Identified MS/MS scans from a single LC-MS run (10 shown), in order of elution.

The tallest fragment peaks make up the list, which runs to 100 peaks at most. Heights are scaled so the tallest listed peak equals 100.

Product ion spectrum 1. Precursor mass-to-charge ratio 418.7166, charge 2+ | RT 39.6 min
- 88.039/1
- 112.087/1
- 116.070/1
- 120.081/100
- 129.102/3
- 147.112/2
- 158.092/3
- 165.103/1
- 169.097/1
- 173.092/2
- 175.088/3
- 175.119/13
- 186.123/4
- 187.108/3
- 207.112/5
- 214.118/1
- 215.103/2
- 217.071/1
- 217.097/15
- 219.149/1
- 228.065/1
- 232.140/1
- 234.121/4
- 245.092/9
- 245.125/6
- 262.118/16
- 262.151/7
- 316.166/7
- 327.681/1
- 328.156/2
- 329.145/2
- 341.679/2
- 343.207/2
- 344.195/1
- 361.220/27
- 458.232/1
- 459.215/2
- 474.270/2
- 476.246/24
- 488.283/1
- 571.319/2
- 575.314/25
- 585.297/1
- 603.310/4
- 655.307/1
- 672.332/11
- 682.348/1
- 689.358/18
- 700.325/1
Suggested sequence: FNVDVSR, secure, 99%
PTMs: none | Precursor mass error: -0.2 ppm | Source protein: Maleylacetoacetate isomerase (maiA, Q1LRR0)
Ions assigned:
* 88.039 = immonium D
* 112.087 = immonium R-NH3
* 120.081 = immonium F
* 158.092 = y_1-NH3
* 169.097 = internal-VS-H2O
* 175.119 = y_1
* 186.123 = internal-NV-CO
* 187.108 = internal-VS
* 214.118 = internal-NV
* 215.103 = internal-VD
* 234.121 = a_2
* 245.092 = b_2-NH3
* 245.125 = y_2-NH3
* 262.118 = b_2
* 262.151 = y_2
* 329.145 = internal-NVD
* 343.207 = y_3-H2O
* 344.195 = y_3-NH3
* 361.220 = y_3
* 458.232 = y_4-H2O
* 459.215 = y_4-NH3
* 476.246 = y_4
* 575.314 = y_5
* 672.332 = y_6-NH3
* 689.358 = y_6

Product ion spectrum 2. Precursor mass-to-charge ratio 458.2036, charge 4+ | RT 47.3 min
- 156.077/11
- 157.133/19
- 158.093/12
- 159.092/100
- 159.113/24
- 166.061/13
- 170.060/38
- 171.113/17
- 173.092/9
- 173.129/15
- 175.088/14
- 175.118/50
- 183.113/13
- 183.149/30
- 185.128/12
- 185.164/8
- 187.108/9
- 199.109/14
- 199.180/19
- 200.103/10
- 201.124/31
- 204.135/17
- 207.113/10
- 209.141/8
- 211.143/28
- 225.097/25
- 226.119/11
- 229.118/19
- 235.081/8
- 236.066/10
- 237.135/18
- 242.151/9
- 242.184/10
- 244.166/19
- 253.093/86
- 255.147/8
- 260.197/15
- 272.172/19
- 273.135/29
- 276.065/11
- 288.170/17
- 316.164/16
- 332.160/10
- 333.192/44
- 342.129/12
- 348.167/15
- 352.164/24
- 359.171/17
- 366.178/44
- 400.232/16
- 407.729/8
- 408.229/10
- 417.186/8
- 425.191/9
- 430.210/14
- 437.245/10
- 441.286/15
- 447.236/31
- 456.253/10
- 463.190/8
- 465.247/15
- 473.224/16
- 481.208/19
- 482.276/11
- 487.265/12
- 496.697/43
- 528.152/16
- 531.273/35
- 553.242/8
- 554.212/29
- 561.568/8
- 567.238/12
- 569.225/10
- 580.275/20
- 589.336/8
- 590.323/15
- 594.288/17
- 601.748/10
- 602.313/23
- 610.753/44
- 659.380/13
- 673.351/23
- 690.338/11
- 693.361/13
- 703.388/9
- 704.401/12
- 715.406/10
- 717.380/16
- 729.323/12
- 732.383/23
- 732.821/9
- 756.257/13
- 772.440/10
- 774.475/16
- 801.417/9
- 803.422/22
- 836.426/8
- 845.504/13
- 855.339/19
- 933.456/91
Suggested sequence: LDHVEVHDC[Carbamidomethyl]DYNWK, secure, 99%
PTMs: carbamidomethylation on C9 | Precursor mass error: +0.8 ppm | Source protein: 2Fe-2S (Rieske)cluster-containing dioxygenase large terminal subunit (Rmet_2618, Q1LK31)
Ions assigned:
* 159.092 = immonium W
* 201.124 = a_2
* 229.118 = b_2
* 316.164 = y_2-NH3
* 333.192 = y_2
* 348.167 = b_3-H2O
* 352.164 = internal-DHV
* 366.178 = b_3
* 430.210 = y_3-NH3
* 447.236 = y_3
* 465.247 = b_4
* 473.224 = b_8^2
* 481.208 = internal-DHVE
* 528.152 = internal-HDC[Carbamidomethyl]D
* 553.242 = b_9^2
* 569.225 = y_8^2
* 594.288 = b_5
* 601.748 = b_10-H2O^2
* 610.753 = b_10^2
* 693.361 = b_6
* 732.821 = y_11^2
Probably mixed in: AGALKPYAAMQPR (3+, m/z 458.58): y_1 175.118, b_3 200.103, y_2 272.172, y_3 400.232, b_5 441.286, y_4 531.273, y_6 673.351, b_8 772.440, y_8 933.456

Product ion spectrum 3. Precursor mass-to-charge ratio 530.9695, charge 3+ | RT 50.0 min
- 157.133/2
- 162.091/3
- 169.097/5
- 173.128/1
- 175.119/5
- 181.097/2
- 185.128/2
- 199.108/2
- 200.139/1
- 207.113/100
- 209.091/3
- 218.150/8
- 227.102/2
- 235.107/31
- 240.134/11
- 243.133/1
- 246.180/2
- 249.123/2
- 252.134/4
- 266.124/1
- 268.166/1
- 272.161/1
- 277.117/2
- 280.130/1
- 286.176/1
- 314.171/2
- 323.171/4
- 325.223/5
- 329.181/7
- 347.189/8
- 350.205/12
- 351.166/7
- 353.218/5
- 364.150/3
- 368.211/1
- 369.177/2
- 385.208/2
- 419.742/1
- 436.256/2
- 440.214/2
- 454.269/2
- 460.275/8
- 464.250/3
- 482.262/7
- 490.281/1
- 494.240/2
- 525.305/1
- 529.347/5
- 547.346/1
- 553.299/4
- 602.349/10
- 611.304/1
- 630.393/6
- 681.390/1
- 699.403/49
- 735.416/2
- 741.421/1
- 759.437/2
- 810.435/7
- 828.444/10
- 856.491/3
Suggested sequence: KIHQIDPETGAILR, probable, 90%
PTMs: none | Precursor mass error: -1.4 ppm | Source protein: Pyrrolo-quinoline quinone repeat domain-containing protein (Rmet_5693, Q1LBC4)
Ions assigned:
* 175.119 = y_1
* 368.211 = b_6^2
* 419.742 = y_8-H2O^2
* 490.281 = b_4-NH3
* 529.347 = y_5
* 630.393 = y_6
* 735.416 = b_6
* 741.421 = y_7-H2O
* 759.437 = y_7
* 856.491 = y_8
Probably mixed in: SFEPAAIEAK (2+, m/z 531.78): y_2 218.150, b_2 235.107, b_3 364.150, y_4 460.275, y_6 602.349, y_7 699.403, y_8 828.444

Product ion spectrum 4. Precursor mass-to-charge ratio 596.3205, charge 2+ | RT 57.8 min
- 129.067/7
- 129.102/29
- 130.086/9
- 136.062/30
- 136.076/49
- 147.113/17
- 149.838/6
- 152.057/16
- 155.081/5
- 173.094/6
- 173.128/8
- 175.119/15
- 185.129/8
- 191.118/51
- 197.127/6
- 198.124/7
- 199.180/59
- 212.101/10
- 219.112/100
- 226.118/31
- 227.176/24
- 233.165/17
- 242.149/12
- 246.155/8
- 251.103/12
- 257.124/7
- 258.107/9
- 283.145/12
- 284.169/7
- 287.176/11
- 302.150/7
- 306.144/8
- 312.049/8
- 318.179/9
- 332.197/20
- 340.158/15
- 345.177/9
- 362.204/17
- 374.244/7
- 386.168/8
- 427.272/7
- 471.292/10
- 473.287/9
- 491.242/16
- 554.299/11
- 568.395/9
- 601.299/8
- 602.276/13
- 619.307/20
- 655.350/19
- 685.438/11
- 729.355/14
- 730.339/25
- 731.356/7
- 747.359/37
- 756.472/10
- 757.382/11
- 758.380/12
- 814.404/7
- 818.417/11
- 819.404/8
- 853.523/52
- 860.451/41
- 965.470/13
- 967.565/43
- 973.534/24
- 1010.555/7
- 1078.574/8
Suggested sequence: FALLQQEQSK, secure, 99%
PTMs: none | Precursor mass error: -2.6 ppm | Source protein: Transcriptional regulator of the RpiR family (Rmet_4771, Q1LDZ3)
Ions assigned:
* 129.102 = y_1-H2O
* 130.086 = y_1-NH3
* 147.113 = y_1
* 191.118 = a_2
* 219.112 = b_2
* 332.197 = b_3
* 345.177 = y_3-NH3
* 362.204 = y_3
* 386.168 = internal-QQE
* 427.272 = b_4-H2O
* 491.242 = y_4
* 601.299 = y_5-H2O
* 602.276 = y_5-NH3
* 619.307 = y_5
* 729.355 = y_6-H2O
* 730.339 = y_6-NH3
* 747.359 = y_6
* 860.451 = y_7
* 973.534 = y_8

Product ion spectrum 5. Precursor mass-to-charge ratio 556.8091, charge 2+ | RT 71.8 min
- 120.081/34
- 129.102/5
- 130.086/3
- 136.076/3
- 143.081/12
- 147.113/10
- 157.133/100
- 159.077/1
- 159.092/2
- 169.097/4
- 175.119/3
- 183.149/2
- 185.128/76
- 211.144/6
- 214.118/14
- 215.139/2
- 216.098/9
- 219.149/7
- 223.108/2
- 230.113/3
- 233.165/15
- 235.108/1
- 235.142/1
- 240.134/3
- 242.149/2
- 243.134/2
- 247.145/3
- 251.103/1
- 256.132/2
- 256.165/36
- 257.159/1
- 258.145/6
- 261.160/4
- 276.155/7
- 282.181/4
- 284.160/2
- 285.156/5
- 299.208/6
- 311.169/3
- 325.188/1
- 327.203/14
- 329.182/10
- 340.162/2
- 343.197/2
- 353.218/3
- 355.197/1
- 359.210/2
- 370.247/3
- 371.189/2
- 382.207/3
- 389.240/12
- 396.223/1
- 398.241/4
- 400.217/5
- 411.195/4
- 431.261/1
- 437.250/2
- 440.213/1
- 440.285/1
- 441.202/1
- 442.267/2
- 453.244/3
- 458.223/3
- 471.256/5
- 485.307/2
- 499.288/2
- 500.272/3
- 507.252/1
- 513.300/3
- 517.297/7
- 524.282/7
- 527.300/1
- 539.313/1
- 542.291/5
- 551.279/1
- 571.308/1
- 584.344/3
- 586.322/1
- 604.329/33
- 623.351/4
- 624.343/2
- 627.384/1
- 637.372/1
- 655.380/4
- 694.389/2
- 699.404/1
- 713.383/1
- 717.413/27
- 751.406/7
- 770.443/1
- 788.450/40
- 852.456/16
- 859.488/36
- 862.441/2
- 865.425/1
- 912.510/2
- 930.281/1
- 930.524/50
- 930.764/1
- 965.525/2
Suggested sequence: FLTGAVSYVR, probable, 90%
PTMs: none | Precursor mass error: +0.9 ppm | Source protein: Aminotransferase (asdA, Q1LLW3)
Ions assigned:
* 120.081 = immonium F
* 136.076 = immonium Y
* 175.119 = y_1
* 233.165 = a_2
* 257.159 = y_2-NH3
* 261.160 = b_2
* 437.250 = y_3
* 507.252 = y_4-NH3
* 524.282 = y_4
* 623.351 = y_5
* 694.389 = y_6
* 751.406 = y_7
* 852.456 = y_8

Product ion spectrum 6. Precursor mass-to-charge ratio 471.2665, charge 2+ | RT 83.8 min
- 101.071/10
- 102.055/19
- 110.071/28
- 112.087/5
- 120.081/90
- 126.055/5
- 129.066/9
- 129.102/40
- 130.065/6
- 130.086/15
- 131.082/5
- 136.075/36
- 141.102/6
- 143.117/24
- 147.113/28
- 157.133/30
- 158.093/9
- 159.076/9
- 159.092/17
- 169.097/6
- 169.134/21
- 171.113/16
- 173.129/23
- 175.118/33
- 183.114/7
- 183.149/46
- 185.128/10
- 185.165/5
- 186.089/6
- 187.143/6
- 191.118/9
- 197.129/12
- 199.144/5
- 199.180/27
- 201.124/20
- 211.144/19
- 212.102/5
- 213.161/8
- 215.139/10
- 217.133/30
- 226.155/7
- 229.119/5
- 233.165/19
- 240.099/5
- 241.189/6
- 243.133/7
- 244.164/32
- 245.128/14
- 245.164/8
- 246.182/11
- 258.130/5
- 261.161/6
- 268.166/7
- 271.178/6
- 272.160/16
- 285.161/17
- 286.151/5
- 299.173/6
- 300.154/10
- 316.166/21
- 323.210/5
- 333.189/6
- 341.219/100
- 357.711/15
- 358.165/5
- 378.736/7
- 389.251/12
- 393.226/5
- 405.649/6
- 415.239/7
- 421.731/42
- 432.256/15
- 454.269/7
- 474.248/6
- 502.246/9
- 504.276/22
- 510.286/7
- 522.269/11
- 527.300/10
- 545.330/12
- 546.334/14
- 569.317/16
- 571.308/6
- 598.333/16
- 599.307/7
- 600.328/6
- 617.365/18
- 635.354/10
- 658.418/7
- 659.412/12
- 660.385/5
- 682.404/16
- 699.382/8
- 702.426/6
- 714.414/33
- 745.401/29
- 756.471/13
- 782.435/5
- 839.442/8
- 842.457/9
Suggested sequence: VPFAWPPK, secure, 99%
PTMs: none | Precursor mass error: +1.5 ppm | Source protein: DUF2271 domain-containing protein (Rmet_5639, Q1LBH8)
Ions assigned:
* 120.081 = immonium F
* 129.102 = y_1-H2O
* 130.086 = y_1-NH3
* 147.113 = y_1
* 159.092 = immonium W
* 169.134 = a_2
* 197.129 = b_2
* 226.155 = y_2-H2O
* 244.164 = y_2
* 316.166 = internal-PFA
* 323.210 = y_3-H2O
* 341.219 = y_3
* 415.239 = b_4
* 421.731 = y_7^2
* 502.246 = internal-PFAW
* 527.300 = y_4
* 598.333 = y_5
* 745.401 = y_6
* 842.457 = y_7

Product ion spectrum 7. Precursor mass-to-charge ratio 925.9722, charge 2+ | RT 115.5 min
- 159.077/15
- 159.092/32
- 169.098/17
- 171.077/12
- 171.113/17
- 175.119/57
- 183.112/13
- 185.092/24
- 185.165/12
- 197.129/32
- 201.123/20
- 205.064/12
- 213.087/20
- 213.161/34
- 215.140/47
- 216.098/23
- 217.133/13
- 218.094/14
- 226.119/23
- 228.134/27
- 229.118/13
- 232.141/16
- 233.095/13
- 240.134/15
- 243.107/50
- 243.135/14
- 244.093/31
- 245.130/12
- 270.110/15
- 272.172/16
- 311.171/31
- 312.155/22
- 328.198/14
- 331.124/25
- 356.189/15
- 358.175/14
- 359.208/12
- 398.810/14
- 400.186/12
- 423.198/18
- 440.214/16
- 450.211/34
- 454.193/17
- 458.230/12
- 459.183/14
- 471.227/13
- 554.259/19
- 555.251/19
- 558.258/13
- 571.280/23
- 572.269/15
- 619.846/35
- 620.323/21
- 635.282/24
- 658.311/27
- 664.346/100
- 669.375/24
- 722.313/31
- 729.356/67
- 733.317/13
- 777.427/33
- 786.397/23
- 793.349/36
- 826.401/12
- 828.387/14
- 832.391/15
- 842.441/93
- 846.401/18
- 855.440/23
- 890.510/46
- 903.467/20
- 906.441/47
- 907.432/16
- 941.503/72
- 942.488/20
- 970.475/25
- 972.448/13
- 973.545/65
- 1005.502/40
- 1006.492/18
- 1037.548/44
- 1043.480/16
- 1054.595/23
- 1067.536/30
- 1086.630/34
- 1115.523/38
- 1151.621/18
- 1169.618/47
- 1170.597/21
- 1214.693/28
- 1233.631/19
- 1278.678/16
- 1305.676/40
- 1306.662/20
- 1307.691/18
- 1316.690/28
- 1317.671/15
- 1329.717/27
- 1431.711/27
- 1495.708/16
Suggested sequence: EISQDQIM[Oxidation]LITLGSMR, secure, 99%
PTMs: oxidation on M8 | Precursor mass error: +1.1 ppm | Source protein: Transcriptional regulator (Crp/Fnr family) (fnrL, Q1LLR0)
Ions assigned:
* 175.119 = y_1
* 215.140 = a_2
* 243.135 = b_2
* 312.155 = b_3-H2O
* 440.214 = b_4-H2O
* 450.211 = y_4
* 458.230 = b_4
* 555.251 = b_5-H2O
* 664.346 = y_6
* 777.427 = y_7
* 890.510 = y_8
* 973.545 = y_9-CH4SO
* 1037.548 = y_9
* 1086.630 = y_10-CH4SO
* 1214.693 = y_11-CH4SO
* 1278.678 = y_11
* 1329.717 = y_12-CH4SO

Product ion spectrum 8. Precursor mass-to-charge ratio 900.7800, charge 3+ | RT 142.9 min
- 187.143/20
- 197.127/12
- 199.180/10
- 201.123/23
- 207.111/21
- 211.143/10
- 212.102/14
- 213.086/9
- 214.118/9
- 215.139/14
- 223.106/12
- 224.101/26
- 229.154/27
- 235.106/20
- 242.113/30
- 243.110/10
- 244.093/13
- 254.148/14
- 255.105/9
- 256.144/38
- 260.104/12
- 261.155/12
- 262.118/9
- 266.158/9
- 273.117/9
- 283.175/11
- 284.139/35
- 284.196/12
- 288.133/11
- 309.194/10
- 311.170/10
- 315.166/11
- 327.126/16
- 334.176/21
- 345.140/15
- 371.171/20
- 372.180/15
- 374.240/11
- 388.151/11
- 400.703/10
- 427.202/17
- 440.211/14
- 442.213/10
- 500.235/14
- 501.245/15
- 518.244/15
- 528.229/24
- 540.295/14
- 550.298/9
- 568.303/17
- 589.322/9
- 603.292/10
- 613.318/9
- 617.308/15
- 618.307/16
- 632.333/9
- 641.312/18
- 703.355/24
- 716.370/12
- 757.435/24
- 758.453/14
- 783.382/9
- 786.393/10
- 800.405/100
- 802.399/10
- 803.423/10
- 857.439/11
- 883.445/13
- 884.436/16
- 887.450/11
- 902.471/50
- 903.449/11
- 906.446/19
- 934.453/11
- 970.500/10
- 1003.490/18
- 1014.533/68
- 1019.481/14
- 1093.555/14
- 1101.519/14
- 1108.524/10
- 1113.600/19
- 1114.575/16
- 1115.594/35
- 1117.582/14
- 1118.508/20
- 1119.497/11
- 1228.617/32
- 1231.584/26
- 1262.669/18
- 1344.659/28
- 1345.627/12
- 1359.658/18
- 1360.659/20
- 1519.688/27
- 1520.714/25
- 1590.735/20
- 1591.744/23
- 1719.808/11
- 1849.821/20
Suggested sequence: AVLSGGPVGIMQAC[Carbamidomethyl]MDVITPYIHDR, secure, 99%
PTMs: carbamidomethylation on C14 | Precursor mass error: -1.9 ppm | Source protein: Isovaleryl-CoA dehydrogenase, mitochondrial (ivd1, Q1LS87)
Ions assigned:
* 212.102 = internal-GGP
* 254.148 = internal-GPV
* 273.117 = y_2-NH3
* 284.196 = b_3
* 311.170 = internal-GGPV
* 315.166 = internal-LSGG
* 400.703 = y_6^2
* 427.202 = y_3
* 442.213 = y_7-H2O^2
* 540.295 = y_4
* 703.355 = y_5
* 783.382 = y_6-NH3
* 800.405 = y_6
* 883.445 = y_7-H2O
* 884.436 = y_7-NH3
* 1014.533 = y_8
* 1093.555 = b_12-NH3
* 1108.524 = y_19^2
* 1113.600 = y_9
* 1228.617 = y_10
* 1359.658 = y_11
* 1360.659 = y_11+i
* 1519.688 = y_12
* 1590.735 = y_13
* 1591.744 = y_13+i
* 1849.821 = y_15

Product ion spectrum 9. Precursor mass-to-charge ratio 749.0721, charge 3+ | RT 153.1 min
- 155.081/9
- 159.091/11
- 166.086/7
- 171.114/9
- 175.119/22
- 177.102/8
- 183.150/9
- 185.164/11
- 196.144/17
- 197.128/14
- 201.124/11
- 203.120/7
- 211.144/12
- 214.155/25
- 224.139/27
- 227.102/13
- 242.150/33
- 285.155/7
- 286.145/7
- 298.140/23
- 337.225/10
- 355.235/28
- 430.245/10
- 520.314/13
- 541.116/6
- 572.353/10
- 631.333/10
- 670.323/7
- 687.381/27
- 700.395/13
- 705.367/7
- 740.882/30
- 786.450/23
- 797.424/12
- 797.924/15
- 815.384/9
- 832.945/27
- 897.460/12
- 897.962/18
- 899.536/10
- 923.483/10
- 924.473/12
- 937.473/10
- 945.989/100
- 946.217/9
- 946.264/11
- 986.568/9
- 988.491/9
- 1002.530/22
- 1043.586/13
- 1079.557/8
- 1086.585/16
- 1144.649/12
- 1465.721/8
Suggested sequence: QLLPEAIAAELAYFERPASR, probable, 90%
PTMs: none | Precursor mass error: +1.9 ppm | Source protein: DUF2891 domain-containing protein (Rmet_3160, Q1LIJ4)
Ions assigned:
* 175.119 = y_1
* 183.150 = internal-LP-CO
* 211.144 = internal-LP
* 214.155 = a_2
* 224.139 = b_2-H2O
* 227.102 = internal-PE
* 242.150 = b_2
* 298.140 = internal-PEA
* 337.225 = b_3-H2O
* 355.235 = b_3
* 430.245 = y_4
* 705.367 = y_12^2
* 740.882 = y_13^2
* 797.424 = y_14^2
* 797.924 = y_14^2+i
* 832.945 = y_15^2
* 897.460 = y_16^2
* 897.962 = y_16^2+i
* 937.473 = y_17-NH3^2
* 945.989 = y_17^2
* 1002.530 = y_18^2

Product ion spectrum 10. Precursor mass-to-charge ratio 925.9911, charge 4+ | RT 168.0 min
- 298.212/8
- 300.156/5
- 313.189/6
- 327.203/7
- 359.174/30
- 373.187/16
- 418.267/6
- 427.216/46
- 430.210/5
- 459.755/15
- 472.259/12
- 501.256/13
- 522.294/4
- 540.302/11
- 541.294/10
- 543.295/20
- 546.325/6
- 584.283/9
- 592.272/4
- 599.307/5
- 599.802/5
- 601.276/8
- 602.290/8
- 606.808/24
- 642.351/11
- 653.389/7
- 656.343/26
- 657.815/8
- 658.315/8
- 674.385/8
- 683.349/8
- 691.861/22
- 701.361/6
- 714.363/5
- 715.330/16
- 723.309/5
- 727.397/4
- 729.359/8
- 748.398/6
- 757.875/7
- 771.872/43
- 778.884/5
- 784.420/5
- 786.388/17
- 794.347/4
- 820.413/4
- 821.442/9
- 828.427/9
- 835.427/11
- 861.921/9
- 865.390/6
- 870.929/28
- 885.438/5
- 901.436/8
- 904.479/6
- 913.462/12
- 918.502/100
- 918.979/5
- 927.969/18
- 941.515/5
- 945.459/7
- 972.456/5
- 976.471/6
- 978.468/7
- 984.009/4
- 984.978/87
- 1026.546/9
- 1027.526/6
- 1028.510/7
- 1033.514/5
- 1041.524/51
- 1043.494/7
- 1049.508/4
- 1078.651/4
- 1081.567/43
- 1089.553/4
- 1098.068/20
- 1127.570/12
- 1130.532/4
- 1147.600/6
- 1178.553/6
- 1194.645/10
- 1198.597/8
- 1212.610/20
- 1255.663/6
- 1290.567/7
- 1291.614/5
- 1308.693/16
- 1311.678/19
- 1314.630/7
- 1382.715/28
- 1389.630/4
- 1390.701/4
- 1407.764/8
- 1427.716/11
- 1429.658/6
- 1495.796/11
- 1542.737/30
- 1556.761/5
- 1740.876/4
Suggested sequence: DLPEHMAALAEHNIPTIDLLVVNLYPFQQTVAK, secure, 99%
PTMs: none | Precursor mass error: +0.5 ppm | Source protein: Bifunctional purine biosynthesis protein PurH (purH, Q1LRB3)
Ions assigned:
* 313.189 = internal-VVN
* 327.203 = internal-VNL
* 373.187 = internal-PFQ
* 418.267 = y_4
* 427.216 = internal-PTID
* 459.755 = y_8^2
* 540.302 = internal-PTIDL
* 541.294 = y_9^2
* 546.325 = y_5
* 592.272 = b_5
* 602.290 = internal-PFQQT
* 653.389 = internal-PTIDLL
* 658.315 = b_12^2
* 674.385 = y_6
* 701.361 = internal-PFQQTV
* 715.330 = b_13^2
* 723.309 = b_6
* 771.872 = b_14^2
* 794.347 = b_7
* 820.413 = b_15^2
* 821.442 = y_7
* 861.921 = b_16-H2O^2
* 865.390 = b_8
* 870.929 = b_16^2
* 918.502 = y_8
* 976.471 = b_18-NH3^2
* 978.468 = b_9
* 984.978 = b_18^2
* 1041.524 = b_19^2
* 1049.508 = b_10
* 1081.567 = y_9
* 1089.553 = b_20-NH3^2
* 1098.068 = b_20^2
* 1147.600 = b_21^2
* 1178.553 = b_11
* 1194.645 = y_10
* 1308.693 = y_11
* 1407.764 = y_12
* 1429.658 = b_13
* 1542.737 = b_14
Probably mixed in: NMITGAAQMDGAILVC[Carbamidomethyl]SAADGPMPQTR (3+, m/z 926.10): b_3 359.174, y_7 786.388, y_9 972.456, y_10 1043.494, y_11 1130.532, y_13 1389.630

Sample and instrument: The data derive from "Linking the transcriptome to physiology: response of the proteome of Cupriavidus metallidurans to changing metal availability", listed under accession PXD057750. The sample under study is from Cupriavidus metallidurans CH34. Recorded for this sample: medium: Tris-buffered mineral salt medium with sodium gluconate. Digest: trypsin. The instrument in this experiment was Orbitrap Exploris 480; ions were fragmented by HCD.